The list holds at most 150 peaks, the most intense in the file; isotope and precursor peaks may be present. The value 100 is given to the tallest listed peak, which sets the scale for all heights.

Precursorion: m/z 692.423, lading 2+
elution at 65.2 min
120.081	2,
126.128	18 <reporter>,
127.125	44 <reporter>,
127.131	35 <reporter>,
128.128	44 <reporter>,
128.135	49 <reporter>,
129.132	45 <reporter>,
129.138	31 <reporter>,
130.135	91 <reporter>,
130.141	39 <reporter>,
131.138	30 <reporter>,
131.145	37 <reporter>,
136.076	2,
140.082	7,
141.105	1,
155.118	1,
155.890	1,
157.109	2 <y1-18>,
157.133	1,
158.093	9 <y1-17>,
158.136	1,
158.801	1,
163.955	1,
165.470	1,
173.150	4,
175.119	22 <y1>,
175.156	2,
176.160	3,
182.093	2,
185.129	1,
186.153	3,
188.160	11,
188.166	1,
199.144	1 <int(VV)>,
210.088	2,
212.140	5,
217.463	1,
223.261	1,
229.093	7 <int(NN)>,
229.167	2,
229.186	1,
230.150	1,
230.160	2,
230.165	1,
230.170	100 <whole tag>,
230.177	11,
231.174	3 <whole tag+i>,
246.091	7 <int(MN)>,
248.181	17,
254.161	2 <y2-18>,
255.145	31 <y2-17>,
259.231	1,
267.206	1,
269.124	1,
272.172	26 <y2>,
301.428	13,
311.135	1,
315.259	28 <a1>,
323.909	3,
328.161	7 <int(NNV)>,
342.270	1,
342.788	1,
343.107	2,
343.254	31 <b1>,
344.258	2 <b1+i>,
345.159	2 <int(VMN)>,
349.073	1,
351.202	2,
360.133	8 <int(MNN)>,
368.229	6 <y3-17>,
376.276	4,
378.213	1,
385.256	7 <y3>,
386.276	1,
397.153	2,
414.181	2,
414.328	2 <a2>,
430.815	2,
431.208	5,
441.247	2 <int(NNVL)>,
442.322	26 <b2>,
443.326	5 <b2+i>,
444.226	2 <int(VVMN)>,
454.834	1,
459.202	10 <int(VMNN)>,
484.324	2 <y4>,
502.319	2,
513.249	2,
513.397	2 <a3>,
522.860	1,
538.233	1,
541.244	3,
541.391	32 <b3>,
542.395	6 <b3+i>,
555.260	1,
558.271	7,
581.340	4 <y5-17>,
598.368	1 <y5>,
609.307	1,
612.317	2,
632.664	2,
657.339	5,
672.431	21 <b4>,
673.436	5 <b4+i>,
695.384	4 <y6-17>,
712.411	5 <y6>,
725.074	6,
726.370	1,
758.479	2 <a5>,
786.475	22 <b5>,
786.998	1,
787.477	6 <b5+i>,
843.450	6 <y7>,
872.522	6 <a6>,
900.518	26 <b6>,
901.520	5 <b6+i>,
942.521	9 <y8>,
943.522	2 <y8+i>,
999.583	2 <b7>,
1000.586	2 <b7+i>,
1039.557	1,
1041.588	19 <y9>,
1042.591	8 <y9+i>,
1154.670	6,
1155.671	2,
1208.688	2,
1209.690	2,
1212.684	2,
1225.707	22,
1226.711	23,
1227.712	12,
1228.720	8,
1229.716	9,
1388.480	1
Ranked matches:
  (tmt)-IVVMNNVLPR	very high, 99%
PTMs: a TMT 6/10/11-plex tag on the N-terminus; Bonds covered: 9 of 9; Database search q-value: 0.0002; Source protein: Phosphatidylinositol 4-phosphate 5-kinase type-1 beta (Pip5k1b, P70181); Protein positions: 185-194; Precursor neutral mass: 1382.831 Da

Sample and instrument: Sample organism: Mus musculus. Sample details: run type: fraction series; material: hippocampus; time: 12 months of age; extract: RIPA-insoluble fraction (8 M urea, 2% SDS); tmt mix: wild type and N40K transgenic; fraction: 36. Enzyme used for proteolysis: trypsin. The measurements used Q Exactive HF as the mass spectrometer and HCD for fragmentation.